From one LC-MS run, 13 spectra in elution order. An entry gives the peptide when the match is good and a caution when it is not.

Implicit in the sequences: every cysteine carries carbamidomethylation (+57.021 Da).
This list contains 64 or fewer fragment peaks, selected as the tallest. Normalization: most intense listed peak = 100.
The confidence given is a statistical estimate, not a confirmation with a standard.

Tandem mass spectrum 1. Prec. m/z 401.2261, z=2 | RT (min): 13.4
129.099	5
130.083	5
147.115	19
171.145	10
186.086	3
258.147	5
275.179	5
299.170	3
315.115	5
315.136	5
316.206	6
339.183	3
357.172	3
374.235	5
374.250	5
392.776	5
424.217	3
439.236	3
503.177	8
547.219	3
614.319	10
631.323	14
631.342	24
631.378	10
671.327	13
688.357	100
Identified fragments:
m/z 688.357: y6
m/z 631.342: y5
m/z 147.115: y1
m/z 671.327: y6-NH3
m/z 614.319: y5-NH3
m/z 129.099: y1-H2O
m/z 130.083: y1-NH3
m/z 258.147: y2-NH3
m/z 275.179: y2
m/z 374.235: y3
m/z 186.086: internal GQ
m/z 299.170: b3
m/z 357.172: internal QEV
ID: IGQEVQK
Confidence in the match: probable
Theoretical neutral mass: 800.4392 Da
Precursor mass error: -2.0 ppm
From protein: Sialidase domain-containing protein (VitviT2T_010526, A0ABY9C8M8)
Neutral mass: 800.438 Da

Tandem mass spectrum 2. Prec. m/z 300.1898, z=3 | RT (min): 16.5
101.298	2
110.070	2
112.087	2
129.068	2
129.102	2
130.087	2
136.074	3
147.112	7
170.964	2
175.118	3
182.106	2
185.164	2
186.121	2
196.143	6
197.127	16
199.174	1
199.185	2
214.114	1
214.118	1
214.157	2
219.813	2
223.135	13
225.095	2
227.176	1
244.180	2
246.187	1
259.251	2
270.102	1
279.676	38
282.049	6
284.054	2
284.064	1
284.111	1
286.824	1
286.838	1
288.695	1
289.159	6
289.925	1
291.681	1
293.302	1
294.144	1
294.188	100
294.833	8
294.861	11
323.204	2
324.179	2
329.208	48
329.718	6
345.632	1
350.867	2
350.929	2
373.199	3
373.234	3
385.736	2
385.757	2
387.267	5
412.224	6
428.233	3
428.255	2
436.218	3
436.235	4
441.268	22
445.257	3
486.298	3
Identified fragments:
m/z 294.188: parent-H2O+++
m/z 329.208: y6++
m/z 279.676: y5++
m/z 223.135: y4++
m/z 445.257: y4
m/z 175.118: y1
m/z 428.233: y4-NH3
m/z 214.157: a2
m/z 219.813: y6+++
m/z 112.087: Imm-R-NH3
m/z 323.204: b3-H2O
m/z 385.757: y7++
ID: QIVIGGRR
Confidence in the match: uncertain
Neutral mass: 897.548 Da

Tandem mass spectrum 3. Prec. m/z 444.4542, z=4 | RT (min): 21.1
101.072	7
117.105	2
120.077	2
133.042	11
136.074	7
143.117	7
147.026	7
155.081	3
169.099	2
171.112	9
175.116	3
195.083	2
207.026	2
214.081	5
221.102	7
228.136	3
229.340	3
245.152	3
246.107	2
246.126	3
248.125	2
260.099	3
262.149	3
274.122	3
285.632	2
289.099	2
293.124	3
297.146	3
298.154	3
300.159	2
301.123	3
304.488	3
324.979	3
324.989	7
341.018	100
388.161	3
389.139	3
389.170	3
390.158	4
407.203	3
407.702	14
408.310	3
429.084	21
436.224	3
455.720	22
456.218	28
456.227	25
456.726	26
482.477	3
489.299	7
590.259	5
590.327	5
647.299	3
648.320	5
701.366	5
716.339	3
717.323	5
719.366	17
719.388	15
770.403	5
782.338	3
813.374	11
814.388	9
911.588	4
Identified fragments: none made
ID: unassigned
Neutral mass: 1773.788 Da

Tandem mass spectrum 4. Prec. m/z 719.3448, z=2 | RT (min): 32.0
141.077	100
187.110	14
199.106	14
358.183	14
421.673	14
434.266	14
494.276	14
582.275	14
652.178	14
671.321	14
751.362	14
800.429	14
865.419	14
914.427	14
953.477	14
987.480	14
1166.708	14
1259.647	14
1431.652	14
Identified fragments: none made
ID: not identified
Neutral mass: 1436.675 Da

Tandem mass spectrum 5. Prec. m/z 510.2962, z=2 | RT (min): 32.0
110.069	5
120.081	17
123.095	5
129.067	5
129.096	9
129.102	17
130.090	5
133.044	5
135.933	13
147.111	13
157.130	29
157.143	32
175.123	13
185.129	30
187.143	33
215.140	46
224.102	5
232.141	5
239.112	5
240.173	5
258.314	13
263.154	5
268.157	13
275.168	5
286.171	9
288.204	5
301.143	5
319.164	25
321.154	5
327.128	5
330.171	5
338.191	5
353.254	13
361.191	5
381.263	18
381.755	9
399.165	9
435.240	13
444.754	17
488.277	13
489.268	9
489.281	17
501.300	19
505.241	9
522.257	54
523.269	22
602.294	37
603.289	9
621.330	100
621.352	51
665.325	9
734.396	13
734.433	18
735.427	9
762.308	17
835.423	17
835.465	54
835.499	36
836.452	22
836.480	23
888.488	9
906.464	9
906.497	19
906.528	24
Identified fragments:
m/z 621.330: y5
m/z 522.257: y4
m/z 835.465: y7
m/z 185.129: b2
m/z 157.130: a2
m/z 836.480: y7 M+1
m/z 523.269: y4 M+1
m/z 906.497: y8
m/z 501.300: parent-H2O++
m/z 734.433: y6
m/z 381.263: b4-H2O
m/z 444.754: y8-H2O++
m/z 175.123: y1
m/z 268.157: b3-H2O
m/z 435.240: y3
m/z 286.171: b3
m/z 505.241: y4-NH3
m/z 735.427: y6 M+1
m/z 888.488: y8-H2O
m/z 321.154: y2-NH3
m/z 338.191: y2
ID: IATLVSPYR
Confidence in the match: secure
Theoretical neutral mass: 1018.5811 Da
Precursor mass error: -3.2 ppm
From protein: glycerophosphodiester phosphodiesterase (VitviT2T_026281, A0ABY9DNB0)
Neutral mass: 1018.578 Da

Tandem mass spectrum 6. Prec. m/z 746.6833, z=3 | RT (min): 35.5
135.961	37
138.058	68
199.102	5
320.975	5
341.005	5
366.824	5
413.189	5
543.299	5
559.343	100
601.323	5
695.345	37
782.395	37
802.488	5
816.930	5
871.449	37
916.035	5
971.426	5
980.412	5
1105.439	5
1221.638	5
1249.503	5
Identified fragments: none made
ID: none found
Neutral mass: 2237.028 Da

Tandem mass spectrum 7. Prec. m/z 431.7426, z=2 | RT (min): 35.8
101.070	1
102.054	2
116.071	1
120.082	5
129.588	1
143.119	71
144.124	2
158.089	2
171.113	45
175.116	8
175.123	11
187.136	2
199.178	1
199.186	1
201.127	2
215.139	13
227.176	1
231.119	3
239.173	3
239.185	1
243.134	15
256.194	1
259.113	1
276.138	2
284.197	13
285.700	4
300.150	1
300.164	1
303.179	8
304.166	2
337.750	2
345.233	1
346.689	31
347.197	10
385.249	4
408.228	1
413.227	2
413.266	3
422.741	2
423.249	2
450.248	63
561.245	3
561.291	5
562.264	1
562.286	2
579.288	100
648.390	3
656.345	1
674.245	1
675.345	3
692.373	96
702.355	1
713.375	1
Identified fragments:
m/z 579.288: y4
m/z 692.373: y5
m/z 143.119: a2
m/z 450.248: y3
m/z 171.113: b2
m/z 346.689: y5++
m/z 243.134: internal LE
m/z 284.197: b3
m/z 215.139: internal LE-CO
m/z 347.197: y5++ M+1
m/z 303.179: y2
m/z 175.116: y1
m/z 120.082: Imm-F
m/z 675.345: y5-NH3
m/z 102.054: Imm-E
m/z 144.124: a2 M+1
m/z 158.089: y1-NH3
m/z 276.138: internal FQ
m/z 422.741: parent-H2O++
m/z 423.249: parent-H2O++ M+1
m/z 101.070: Imm-Q
m/z 199.178: internal LL-CO
m/z 227.176: internal LL
m/z 562.264: y4-NH3
ID: GLLEFQR
Confidence in the match: favoured
Neutral mass: 861.471 Da

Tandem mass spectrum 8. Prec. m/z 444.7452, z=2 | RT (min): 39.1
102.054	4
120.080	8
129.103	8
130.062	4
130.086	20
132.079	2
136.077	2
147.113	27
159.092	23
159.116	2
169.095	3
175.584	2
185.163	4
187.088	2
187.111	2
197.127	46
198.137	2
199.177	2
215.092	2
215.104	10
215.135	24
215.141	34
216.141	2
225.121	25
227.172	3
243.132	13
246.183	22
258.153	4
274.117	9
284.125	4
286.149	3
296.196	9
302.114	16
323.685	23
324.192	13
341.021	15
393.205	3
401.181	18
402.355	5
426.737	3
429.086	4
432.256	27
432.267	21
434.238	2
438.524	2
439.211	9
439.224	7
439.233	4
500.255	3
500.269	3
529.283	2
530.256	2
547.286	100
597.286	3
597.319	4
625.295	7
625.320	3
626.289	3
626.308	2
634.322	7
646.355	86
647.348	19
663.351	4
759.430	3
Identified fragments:
m/z 547.286: y4
m/z 646.355: y5
m/z 215.141: a2
m/z 147.113: y1
m/z 432.256: y3
m/z 225.121: b2-H2O
m/z 323.685: y5++
m/z 159.092: Imm-W
m/z 246.183: y2
m/z 130.086: y1-NH3
m/z 647.348: y5 M+1
m/z 401.181: internal VDW
m/z 302.114: internal DW
m/z 324.192: b3-H2O
m/z 243.132: b2
m/z 215.104: internal VD
m/z 274.117: internal DW-CO
m/z 129.103: y1-H2O
m/z 625.295: b5-H2O
m/z 439.224: b4-H2O
m/z 102.054: a1
m/z 286.149: internal WV
m/z 500.255: internal VDWV
m/z 626.289: b5-H2O M+1
m/z 759.430: y6
m/z 530.256: y4-NH3
m/z 187.111: internal VD-CO
m/z 216.141: a2 M+1
m/z 529.283: y4-H2O
m/z 626.308: b5-H2O M+1
ID: ELVDWVK
Confidence in the match: probable
Theoretical neutral mass: 887.4753 Da
Precursor mass error: +0.7 ppm
Neutral mass: 887.476 Da

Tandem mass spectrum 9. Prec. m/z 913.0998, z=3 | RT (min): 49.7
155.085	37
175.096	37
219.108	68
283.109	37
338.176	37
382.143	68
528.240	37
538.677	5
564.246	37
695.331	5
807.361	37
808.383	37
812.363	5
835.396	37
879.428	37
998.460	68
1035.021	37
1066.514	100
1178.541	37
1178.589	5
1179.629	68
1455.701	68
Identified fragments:
m/z 382.143: b3
m/z 998.460: y8
m/z 1455.701: y12
m/z 283.109: a2
m/z 564.246: y4
m/z 835.396: y7
m/z 1035.021: y17++
m/z 1178.589: y20++
ID: M[Oxidation]YATGELELEESEKLYGLTQCTR
Confidence in the match: probable
Theoretical neutral mass: 2736.2622 Da
Precursor mass error: +5.6 ppm
Neutral mass: 2736.278 Da

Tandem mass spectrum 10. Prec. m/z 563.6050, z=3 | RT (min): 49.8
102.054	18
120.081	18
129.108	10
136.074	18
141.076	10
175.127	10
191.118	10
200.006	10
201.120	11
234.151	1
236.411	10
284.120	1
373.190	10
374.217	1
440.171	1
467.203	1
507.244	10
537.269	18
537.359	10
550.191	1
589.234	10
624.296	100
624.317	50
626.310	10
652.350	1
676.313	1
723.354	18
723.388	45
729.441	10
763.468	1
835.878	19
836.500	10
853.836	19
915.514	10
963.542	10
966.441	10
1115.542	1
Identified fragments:
m/z 624.317: y5
m/z 723.388: y6
m/z 102.054: Imm-E
m/z 136.074: Imm-Y
m/z 175.127: y1
m/z 966.441: b9
m/z 374.217: y3
m/z 467.203: b4
ID: YTMADAAEIVSYAQR
Confidence in the match: probable
Theoretical neutral mass: 1687.7876 Da
Precursor mass error: +3.3 ppm
Neutral mass: 1687.793 Da

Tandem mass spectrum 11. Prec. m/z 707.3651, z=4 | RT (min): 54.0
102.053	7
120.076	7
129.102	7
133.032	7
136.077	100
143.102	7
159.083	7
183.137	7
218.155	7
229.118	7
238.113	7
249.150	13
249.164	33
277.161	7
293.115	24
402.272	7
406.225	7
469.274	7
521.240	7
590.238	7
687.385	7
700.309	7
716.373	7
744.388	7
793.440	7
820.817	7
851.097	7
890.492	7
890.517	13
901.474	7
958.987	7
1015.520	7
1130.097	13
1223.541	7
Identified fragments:
m/z 136.077: Imm-Y
m/z 249.164: a2
m/z 293.115: internal YE
m/z 102.053: Imm-E
m/z 129.102: y1-H2O
m/z 218.155: y2
m/z 229.118: internal LD
m/z 277.161: b2
m/z 402.272: y4
m/z 793.440: y7
m/z 890.492: y8
m/z 958.987: y17++
m/z 1015.520: y18++
ID: YLYELDLSNNKLHGEFPYEVLAAK
Confidence in the match: probable
Theoretical neutral mass: 2825.4276 Da
Precursor mass error: +1.3 ppm
Neutral mass: 2825.431 Da

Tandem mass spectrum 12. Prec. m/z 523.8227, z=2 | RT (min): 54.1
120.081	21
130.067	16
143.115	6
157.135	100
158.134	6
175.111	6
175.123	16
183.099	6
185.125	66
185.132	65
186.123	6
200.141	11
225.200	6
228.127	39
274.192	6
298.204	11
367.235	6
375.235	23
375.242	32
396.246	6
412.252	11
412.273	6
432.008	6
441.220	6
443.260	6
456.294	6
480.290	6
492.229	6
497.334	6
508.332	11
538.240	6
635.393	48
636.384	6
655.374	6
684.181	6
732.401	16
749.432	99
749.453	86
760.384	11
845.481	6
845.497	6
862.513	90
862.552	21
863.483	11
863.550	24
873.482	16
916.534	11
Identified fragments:
m/z 157.135: a2
m/z 749.432: y6
m/z 862.513: y7
m/z 185.125: b2
m/z 635.393: y5
m/z 375.235: y3
m/z 120.081: Imm-F
m/z 175.123: y1
m/z 732.401: y6-NH3
m/z 298.204: b3
m/z 412.252: b4
m/z 508.332: b5-NH3
m/z 274.192: y2
m/z 655.374: b6-NH3
m/z 845.481: y7-NH3
ID: ALLNLFTVR
Confidence in the match: probable
Theoretical neutral mass: 1045.6284 Da
Precursor mass error: +2.3 ppm
Neutral mass: 1045.631 Da

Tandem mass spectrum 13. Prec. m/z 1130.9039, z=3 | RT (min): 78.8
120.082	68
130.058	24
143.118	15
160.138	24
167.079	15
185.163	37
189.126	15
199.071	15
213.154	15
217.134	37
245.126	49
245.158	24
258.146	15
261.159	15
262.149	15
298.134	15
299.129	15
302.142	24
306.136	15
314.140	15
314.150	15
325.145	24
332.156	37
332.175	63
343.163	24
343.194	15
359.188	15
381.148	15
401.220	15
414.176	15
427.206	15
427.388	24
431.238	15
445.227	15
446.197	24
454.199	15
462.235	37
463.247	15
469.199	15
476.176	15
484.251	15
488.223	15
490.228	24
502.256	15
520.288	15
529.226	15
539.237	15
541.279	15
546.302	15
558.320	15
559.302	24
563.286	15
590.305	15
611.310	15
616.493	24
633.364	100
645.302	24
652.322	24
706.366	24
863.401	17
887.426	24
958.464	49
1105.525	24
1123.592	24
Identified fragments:
m/z 633.364: y6
m/z 120.082: Imm-F
m/z 958.464: b10
m/z 185.163: a2
m/z 332.156: internal PFS
m/z 302.142: internal GFP
m/z 559.302: b6
m/z 887.426: b9
m/z 1105.525: b11
m/z 189.126: y2
m/z 213.154: b2
m/z 306.136: internal TGF
m/z 314.140: internal PFS-H2O
m/z 401.220: b4
m/z 484.251: internal SWLP
m/z 502.256: internal PFSLG
m/z 541.279: b6-H2O
ID: VITSASEAQAFTAGSFIGGSSWLPSTGFPFSLGL
Confidence in the match: uncertain
Neutral mass: 3389.690 Da

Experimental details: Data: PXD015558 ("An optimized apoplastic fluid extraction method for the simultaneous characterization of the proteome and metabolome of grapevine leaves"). Sample: Vitis vinifera. Sample details: material: leaf apoplastic fluid; extract: apoplastic proteins, methanol/ammonium acetate precipitated, in-gel trypsin digest. Digestion enzyme: trypsin. Instrument of acquisition: TripleTOF 6600.